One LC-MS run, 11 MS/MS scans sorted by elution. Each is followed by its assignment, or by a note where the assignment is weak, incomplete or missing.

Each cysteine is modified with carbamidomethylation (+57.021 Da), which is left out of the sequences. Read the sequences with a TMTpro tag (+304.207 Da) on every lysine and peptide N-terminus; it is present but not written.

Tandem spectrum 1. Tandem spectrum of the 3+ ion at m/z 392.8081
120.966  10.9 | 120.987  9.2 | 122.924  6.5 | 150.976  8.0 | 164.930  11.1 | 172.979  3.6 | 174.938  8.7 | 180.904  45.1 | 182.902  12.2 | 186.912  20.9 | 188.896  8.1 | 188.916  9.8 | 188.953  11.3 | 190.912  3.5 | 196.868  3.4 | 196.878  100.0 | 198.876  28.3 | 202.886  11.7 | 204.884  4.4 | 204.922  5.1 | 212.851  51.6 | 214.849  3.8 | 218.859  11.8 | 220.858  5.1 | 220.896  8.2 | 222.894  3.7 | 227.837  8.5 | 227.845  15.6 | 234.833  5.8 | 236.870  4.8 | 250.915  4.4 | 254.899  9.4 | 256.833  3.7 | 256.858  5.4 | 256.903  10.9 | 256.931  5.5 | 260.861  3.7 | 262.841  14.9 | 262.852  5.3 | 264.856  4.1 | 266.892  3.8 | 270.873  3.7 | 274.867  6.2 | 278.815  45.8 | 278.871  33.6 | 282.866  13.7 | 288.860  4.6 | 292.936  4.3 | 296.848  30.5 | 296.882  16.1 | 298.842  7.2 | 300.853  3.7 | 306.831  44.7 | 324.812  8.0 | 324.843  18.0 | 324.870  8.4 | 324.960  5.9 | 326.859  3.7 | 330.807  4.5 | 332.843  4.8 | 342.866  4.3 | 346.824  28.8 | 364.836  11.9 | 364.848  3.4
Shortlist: unidentified
Neutral mass: 1175.402 Da

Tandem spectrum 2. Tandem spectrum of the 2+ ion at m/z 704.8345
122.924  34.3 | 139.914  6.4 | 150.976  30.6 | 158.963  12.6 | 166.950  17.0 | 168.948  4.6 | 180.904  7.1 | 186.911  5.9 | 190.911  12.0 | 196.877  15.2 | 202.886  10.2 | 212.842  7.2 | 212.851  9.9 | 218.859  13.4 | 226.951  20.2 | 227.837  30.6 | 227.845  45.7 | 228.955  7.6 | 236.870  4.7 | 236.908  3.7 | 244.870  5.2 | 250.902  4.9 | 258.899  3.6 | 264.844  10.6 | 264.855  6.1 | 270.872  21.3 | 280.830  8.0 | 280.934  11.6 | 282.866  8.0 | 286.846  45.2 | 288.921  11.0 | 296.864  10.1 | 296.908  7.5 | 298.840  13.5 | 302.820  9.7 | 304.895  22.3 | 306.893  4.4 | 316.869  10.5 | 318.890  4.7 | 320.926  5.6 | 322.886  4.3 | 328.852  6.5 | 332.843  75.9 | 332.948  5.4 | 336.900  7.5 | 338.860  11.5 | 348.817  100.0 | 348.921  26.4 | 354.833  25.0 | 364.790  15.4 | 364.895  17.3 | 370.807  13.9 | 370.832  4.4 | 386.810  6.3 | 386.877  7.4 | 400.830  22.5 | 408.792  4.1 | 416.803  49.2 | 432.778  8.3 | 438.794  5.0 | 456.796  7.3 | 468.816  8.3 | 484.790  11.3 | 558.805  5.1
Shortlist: not identified
Neutral mass: 1407.654 Da

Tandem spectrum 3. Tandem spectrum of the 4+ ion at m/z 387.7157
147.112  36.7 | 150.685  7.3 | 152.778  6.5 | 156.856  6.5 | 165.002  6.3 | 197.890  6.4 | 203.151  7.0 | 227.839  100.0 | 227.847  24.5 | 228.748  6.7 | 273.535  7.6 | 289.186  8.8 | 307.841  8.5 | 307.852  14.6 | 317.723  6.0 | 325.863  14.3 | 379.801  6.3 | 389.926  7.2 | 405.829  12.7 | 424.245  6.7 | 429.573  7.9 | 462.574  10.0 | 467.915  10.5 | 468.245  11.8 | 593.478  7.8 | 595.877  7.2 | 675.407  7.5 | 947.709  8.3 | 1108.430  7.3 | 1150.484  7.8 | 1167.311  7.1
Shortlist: no peptide assigned
Neutral mass: 1546.834 Da

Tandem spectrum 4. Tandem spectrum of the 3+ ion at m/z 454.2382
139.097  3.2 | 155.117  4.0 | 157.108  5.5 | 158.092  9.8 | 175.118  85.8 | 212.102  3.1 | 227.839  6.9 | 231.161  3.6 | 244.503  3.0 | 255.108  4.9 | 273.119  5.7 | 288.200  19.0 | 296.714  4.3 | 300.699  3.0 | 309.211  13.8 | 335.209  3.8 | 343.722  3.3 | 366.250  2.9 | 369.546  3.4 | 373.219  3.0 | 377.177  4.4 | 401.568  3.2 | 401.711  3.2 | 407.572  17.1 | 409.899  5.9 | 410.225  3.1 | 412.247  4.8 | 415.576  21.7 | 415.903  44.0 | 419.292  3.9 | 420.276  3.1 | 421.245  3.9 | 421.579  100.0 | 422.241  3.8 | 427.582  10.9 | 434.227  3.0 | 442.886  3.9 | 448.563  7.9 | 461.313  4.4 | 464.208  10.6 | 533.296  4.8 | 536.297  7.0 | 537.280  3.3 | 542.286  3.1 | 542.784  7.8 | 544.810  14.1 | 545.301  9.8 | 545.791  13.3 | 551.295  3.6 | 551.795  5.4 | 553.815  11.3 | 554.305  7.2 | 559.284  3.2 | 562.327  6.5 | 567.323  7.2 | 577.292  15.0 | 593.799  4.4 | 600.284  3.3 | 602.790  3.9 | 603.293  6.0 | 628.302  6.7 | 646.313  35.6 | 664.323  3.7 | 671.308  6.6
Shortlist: {"RRS(ph)LSSDR": 0.80}
Neutral mass: 1359.693 Da
Matched peaks: 157.108 y1-H2O, 158.092 y1-NH3, 175.118 y1, 231.161 b1²⁺, 273.119 y2-NH3, 300.699 b2-NH3²⁺, 309.211 b2²⁺, 343.722 b3-H3PO4²⁺, 377.177 y3, 401.711 y7-H3PO4²⁺, 421.579 prec-H3PO4³⁺, 448.563 prec-NH3³⁺, 461.313 b1, 464.208 y4, 544.810 b7-H3PO4²⁺, 559.284 y5-H2O, 577.292 y5, 593.799 b7²⁺, 646.313 y6-H3PO4

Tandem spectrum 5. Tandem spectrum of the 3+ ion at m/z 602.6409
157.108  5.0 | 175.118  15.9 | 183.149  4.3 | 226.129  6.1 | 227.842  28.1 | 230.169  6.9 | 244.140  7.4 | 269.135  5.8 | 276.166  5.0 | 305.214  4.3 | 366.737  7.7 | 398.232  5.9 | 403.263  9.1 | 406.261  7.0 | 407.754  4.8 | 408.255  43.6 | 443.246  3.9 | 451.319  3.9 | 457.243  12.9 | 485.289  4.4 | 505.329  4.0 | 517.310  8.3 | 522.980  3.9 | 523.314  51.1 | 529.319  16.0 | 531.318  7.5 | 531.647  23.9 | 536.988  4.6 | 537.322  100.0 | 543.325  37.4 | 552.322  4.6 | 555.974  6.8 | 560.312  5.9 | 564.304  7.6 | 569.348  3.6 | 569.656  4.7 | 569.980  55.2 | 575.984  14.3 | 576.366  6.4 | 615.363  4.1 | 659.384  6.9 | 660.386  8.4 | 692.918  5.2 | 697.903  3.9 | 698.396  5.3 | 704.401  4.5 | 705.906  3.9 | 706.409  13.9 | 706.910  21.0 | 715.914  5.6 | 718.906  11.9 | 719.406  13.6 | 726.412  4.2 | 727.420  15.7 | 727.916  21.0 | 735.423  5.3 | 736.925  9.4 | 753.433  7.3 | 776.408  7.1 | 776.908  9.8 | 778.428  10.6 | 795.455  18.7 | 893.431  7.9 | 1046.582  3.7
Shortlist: {"TVART(ph)PLGQRS(ph)R": 0.85}
Modifications: phosphorylation on T5 and phosphorylation on S11
Elemental formula: C63[13C]7H127N23[15N]2O26P2
Precursor error: -1.4 ppm
Bond coverage: 6 of 11
Neutral mass: 1804.901 Da
Matched peaks: 157.108 y1-H2O, 175.118 y1, 244.140 y2-H3PO4, 305.214 cleaved tag, 366.737 b4²⁺, 398.232 y7-H3PO4²⁺, 406.261 b1, 408.255 b5-H3PO4²⁺, 457.243 b5²⁺, 505.329 b2, 552.322 int. PLGQR, 569.980 prec-H3PO4³⁺, 576.366 b3, 795.455 y7-H3PO4, 893.431 y7

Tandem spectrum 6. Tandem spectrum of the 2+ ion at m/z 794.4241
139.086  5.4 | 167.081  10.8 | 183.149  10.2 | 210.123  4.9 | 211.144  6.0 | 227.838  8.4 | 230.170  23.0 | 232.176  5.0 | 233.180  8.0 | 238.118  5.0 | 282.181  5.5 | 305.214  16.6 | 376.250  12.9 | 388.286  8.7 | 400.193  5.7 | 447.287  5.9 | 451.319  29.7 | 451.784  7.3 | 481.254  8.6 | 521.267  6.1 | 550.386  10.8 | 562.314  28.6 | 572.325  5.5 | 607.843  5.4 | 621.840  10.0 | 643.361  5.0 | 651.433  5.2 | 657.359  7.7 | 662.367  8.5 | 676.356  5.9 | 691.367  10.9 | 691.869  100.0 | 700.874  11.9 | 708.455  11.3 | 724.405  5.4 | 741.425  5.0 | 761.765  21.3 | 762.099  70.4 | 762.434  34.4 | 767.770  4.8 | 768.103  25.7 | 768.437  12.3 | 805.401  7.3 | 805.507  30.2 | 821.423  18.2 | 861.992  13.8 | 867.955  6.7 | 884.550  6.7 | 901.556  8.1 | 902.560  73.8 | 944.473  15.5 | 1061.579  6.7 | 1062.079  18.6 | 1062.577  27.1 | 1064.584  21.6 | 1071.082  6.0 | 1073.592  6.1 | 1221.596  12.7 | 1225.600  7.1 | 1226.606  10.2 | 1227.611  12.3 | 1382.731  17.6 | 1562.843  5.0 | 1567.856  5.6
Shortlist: unassigned
Neutral mass: 1586.834 Da

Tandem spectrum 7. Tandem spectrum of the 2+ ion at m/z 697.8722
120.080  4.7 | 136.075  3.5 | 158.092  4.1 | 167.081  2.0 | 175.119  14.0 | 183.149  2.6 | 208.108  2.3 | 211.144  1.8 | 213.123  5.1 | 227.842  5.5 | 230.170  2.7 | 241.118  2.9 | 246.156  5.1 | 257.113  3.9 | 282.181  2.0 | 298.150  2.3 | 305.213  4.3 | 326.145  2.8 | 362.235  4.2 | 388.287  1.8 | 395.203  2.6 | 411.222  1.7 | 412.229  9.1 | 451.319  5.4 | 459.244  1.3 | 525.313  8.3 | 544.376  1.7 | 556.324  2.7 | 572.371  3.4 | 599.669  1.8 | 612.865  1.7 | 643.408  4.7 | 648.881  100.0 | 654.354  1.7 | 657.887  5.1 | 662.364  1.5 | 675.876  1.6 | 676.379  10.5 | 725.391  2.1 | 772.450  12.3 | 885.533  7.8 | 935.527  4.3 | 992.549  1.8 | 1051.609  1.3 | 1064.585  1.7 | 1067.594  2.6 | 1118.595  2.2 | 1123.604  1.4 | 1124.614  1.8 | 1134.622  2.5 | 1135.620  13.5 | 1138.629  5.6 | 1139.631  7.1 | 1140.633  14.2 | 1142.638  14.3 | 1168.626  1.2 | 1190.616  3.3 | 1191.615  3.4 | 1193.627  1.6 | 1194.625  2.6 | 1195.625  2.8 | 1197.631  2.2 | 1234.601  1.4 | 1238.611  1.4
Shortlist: {"GPLAELPS(ph)AR": 0.95}
Modifications: phosphorylation on S8
Elemental formula: C52[13C]7H101N14[15N]2O20P
Precursor error: +0.5 ppm
Bond coverage: 7 of 9
Neutral mass: 1393.730 Da
Matched peaks: 158.092 y1-NH3, 175.119 y1, 183.149 int. PL-CO, 211.144 int. PL, 246.156 y2, 282.181 int. PLA, 305.213 cleaved tag, 362.235 b1, 411.222 int. PLAE, 412.229 y4-H3PO4, 525.313 y5-H3PO4, 544.376 a3, 572.371 b3, 643.408 b4, 648.881 prec-H3PO4²⁺, 654.354 y6-H3PO4, 725.391 y7-H3PO4, 772.450 b5, 885.533 b6, 935.527 y9-H3PO4, 1051.609 b8-H3PO4

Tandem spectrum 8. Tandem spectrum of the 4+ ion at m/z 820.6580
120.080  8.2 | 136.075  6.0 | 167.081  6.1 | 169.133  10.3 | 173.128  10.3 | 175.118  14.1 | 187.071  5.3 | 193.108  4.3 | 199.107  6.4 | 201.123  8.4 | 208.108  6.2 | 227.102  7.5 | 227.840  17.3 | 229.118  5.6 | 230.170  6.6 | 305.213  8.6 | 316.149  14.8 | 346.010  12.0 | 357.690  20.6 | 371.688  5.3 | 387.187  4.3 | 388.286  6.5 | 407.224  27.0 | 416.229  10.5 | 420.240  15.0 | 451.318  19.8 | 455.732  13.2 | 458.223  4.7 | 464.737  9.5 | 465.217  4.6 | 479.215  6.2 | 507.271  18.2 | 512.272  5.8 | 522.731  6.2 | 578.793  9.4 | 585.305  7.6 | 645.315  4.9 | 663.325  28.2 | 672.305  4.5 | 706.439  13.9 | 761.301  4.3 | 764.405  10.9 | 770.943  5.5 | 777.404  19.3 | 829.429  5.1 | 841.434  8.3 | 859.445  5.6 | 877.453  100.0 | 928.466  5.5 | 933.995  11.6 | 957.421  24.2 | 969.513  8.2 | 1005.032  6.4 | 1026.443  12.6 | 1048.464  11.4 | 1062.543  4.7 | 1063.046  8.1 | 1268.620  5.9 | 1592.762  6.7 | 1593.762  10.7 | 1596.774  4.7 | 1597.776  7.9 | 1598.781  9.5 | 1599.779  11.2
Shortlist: unidentified
Neutral mass: 3278.603 Da

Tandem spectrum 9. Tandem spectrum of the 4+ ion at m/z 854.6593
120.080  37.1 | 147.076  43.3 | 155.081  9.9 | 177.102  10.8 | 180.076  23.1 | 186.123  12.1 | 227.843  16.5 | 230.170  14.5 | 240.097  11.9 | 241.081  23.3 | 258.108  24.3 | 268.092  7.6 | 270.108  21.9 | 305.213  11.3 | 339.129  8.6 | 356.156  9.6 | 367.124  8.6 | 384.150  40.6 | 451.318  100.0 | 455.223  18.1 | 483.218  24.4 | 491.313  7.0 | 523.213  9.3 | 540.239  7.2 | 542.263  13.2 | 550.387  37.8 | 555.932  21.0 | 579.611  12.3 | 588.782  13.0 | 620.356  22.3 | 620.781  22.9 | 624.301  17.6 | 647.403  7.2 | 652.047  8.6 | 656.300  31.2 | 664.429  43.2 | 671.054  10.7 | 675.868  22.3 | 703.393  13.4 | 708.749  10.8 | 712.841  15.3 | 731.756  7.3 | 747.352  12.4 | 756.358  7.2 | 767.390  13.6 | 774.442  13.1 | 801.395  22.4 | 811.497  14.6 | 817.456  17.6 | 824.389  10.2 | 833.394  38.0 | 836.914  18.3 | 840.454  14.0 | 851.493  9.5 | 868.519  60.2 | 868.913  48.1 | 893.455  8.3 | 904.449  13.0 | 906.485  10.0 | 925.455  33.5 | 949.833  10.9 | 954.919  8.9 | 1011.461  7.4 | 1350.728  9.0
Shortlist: no confident match
Neutral mass: 3414.608 Da

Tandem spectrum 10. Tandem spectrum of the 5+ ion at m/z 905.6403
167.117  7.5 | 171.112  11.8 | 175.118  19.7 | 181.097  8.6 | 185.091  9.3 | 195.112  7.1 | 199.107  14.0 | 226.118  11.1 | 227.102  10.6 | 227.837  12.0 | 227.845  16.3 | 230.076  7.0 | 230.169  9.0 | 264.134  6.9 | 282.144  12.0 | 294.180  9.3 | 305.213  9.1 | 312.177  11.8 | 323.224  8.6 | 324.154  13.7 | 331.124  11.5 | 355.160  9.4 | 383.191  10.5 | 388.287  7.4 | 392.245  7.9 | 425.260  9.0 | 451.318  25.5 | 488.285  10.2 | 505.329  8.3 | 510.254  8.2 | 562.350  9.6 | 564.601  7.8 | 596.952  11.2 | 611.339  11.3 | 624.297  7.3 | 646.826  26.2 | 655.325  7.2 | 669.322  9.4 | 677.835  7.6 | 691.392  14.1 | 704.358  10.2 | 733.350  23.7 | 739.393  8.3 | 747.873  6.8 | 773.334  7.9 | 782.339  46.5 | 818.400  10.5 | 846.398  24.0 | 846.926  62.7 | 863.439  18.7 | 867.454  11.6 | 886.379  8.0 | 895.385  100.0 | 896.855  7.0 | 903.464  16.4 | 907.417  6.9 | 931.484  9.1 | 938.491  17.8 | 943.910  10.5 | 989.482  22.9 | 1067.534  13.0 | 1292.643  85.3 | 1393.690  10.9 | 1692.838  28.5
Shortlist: no confident match
Neutral mass: 4523.165 Da

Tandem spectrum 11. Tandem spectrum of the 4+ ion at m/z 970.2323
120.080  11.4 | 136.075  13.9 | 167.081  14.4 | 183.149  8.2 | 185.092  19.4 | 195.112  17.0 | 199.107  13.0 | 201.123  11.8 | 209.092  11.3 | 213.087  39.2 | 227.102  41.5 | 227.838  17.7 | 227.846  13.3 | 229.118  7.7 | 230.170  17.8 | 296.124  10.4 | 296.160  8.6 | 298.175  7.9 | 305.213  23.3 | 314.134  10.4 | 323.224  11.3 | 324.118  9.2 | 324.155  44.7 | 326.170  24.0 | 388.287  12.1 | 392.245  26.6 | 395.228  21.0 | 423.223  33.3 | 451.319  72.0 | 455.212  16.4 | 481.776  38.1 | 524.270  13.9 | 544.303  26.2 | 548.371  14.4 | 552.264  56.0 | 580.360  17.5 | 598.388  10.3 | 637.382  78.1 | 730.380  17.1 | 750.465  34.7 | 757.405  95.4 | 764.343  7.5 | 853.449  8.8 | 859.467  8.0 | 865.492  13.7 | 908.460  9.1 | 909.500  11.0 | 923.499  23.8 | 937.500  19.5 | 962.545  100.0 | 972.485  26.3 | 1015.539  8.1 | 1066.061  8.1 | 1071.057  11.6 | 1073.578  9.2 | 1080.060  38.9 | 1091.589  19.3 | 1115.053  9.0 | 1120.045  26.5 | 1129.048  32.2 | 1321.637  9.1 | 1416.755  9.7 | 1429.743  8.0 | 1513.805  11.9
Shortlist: no confident match
Neutral mass: 3876.900 Da

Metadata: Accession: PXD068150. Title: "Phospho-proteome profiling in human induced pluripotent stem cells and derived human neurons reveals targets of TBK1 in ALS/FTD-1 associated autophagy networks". Species: Homo sapiens. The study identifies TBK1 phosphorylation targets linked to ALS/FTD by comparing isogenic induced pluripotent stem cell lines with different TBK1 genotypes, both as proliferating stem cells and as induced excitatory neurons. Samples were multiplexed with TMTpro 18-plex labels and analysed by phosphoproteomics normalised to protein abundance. The proteins underwent trypsin digestion. Method used for fragmentation: HCD.